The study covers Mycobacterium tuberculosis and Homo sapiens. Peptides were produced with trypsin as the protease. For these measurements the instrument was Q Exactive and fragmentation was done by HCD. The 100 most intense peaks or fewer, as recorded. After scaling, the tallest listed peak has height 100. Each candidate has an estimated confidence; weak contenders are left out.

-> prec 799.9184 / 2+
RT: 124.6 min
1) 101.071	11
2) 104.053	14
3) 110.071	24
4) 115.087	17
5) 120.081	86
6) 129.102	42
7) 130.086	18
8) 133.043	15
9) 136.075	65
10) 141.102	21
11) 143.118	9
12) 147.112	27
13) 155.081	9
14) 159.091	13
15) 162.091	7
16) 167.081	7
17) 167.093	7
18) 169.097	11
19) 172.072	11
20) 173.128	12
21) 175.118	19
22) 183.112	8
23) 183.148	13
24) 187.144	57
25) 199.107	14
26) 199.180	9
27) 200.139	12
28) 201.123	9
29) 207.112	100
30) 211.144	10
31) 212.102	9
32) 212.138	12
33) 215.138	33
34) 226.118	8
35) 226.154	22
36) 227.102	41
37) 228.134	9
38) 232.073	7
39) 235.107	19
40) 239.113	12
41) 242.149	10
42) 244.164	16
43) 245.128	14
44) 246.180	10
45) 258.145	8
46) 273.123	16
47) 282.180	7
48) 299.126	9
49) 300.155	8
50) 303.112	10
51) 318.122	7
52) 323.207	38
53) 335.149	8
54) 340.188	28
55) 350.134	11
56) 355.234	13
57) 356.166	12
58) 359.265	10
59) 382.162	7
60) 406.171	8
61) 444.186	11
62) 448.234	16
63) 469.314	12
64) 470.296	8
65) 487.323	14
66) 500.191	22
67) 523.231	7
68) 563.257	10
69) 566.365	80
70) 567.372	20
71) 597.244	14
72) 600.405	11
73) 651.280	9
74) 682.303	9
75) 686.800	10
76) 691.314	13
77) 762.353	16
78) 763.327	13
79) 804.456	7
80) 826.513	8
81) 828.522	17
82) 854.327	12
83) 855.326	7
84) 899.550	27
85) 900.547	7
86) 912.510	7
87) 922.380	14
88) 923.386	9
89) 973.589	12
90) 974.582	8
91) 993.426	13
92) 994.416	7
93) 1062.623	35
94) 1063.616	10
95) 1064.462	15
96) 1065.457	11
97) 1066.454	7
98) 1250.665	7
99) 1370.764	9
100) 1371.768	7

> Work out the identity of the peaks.
147.112,y1
246.180,y2
359.265,y3
487.323,y4
600.405,y5
828.522,y7
899.550,y8
1062.623,y9
1250.665,y11
235.107,b2
406.171,b4
129.102,y1-H2O
130.086,y1-NH3
469.314,y4-H2O
470.296,y4-NH3
207.112,a2
300.155,int. ADL
303.112,int. NGM
350.134,int. YAD
355.234,int. LLQ
101.071,Q immonium
104.053,M immonium
120.081,F immonium
136.075,Y immonium
900.547,y8+i

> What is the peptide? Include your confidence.
SFNGMYADLLQLVK (confidence 90%)

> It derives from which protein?
BPI fold-containing family B member 1 (BPIFB1, Q8TDL5, Homo sapiens), residues 207 to 220.